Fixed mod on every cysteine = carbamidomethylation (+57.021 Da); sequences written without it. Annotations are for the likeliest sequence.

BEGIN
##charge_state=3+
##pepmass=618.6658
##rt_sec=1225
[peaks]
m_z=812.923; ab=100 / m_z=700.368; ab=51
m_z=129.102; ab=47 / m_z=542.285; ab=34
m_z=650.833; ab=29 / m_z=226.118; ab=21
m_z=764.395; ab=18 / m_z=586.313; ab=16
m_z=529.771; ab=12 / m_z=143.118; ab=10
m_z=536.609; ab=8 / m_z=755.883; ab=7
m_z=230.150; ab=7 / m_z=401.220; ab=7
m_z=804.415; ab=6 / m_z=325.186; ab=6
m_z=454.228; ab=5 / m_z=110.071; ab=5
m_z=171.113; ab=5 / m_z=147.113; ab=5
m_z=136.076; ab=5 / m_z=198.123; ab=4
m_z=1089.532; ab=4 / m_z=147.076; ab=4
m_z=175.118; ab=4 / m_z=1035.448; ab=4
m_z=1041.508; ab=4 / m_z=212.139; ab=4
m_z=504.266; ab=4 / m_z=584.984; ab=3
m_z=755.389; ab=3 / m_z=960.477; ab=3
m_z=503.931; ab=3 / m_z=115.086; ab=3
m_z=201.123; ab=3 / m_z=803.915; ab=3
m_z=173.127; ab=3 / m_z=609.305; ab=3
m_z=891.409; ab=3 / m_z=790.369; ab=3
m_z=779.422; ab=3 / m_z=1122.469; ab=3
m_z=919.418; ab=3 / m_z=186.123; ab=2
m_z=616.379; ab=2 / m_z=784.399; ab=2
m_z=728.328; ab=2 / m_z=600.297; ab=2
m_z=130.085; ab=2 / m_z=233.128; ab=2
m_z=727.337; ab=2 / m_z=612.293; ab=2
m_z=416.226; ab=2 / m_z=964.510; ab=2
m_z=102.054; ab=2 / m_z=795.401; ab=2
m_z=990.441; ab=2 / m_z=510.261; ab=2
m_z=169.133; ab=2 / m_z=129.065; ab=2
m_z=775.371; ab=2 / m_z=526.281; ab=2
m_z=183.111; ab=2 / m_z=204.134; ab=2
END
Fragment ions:
mz,ion
175.118,y1
416.226,y4
401.220,y8++
529.771,y11++
586.313,y12++
650.833,y13++
700.368,y14++
764.395,y15++
812.923,y16++
542.285,y16+++
584.984,y17+++
230.150,b2
784.399,y8-NH3
1041.508,y11-NH3
755.389,y15-H2O++
755.883,y15-NH3++
803.915,y16-H2O++
804.415,y16-NH3++
212.139,b2-H2O
779.422,b7-NH3
129.065,int(GA)
143.118,int(IG-CO)
171.113,int(IG)
198.123,int(PQ-CO)
226.118,int(PQ)
325.186,int(PQV)
454.228,int(PQVE)
102.054,imm(E)
Proposed peptide: TKPQVEIGAETGARSGPR
Match confidence: 99%
Modifications: none
Theoretical neutral mass: 1852.9755 Da
Precursor mass error: +0.0 ppm
Share of listed intensity explained: 71%
Precursor neutral mass: 1852.976 Da
Residues whose order the peaks leave open: G8-E10, T11-R14, S15-P17

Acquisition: Fragmentation by HCD. The peptides are synthetic standards.